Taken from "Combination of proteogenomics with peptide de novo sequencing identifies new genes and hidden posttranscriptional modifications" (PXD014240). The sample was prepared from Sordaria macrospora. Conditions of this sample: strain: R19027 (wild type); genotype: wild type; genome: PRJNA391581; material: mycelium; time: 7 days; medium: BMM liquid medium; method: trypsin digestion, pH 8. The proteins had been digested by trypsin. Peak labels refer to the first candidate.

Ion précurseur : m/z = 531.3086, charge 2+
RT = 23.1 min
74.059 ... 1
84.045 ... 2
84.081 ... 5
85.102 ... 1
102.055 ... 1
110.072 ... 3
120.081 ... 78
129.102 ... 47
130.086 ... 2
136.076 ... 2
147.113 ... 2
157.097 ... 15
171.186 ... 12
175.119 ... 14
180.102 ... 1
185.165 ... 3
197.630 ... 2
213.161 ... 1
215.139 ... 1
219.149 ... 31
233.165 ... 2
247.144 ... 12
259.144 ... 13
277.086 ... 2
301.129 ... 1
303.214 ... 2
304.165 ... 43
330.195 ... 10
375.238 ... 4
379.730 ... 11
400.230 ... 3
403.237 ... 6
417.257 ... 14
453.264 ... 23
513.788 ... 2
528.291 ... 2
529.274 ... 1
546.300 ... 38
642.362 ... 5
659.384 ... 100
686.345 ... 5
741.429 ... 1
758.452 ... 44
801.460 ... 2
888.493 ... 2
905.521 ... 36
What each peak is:
m/z 84.045: imm. E-H2O
m/z 84.081: imm. K-NH3
m/z 102.055: imm. E
m/z 120.081: imm. F
m/z 129.102: a2
m/z 157.097: b2
m/z 175.119: y1
m/z 185.165: int(VL-CO)
m/z 213.161: int(VL)
m/z 219.149: int(VF-CO)
m/z 247.144: int(VF)
m/z 303.214: y2
m/z 304.165: b3
m/z 330.195: y5++
m/z 375.238: a4
m/z 379.730: y6++
m/z 400.230: y3-NH3
m/z 403.237: b4
m/z 417.257: y3
m/z 453.264: y7++
m/z 528.291: y4-H2O
m/z 529.274: y4-NH3
m/z 546.300: y4
m/z 642.362: y5-NH3
m/z 659.384: y5
m/z 741.429: y6-NH3
m/z 758.452: y6
m/z 888.493: y7-NH3
m/z 905.521: y7
Proposed sequence: GVFVLENKR 99%
Formula: C48H80N14O13; Calculated monoisotopic mass: 1060.6029 Da; Bond coverage: 7 of 8; Protein: Alpha-mannosidase (SMACR_00353, A0A8S8ZHH8); Position in protein: 718-726; Neutral mass: 1060.603 Da; Order taken from the database: G1-V2